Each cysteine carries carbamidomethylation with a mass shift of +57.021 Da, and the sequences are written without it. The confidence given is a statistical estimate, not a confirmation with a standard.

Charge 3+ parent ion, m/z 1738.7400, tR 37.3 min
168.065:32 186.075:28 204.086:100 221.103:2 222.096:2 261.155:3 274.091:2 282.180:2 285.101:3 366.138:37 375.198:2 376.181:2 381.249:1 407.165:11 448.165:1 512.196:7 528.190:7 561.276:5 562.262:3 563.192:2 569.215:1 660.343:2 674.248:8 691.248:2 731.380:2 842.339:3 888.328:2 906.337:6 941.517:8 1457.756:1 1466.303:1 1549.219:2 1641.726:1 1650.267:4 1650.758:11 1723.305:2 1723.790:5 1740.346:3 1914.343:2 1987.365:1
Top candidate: no peptide assigned

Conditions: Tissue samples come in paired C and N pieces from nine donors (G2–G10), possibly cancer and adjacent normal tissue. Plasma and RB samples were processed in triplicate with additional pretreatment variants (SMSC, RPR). Protease for the digest: trypsin. Peptide fragmentation: HCD.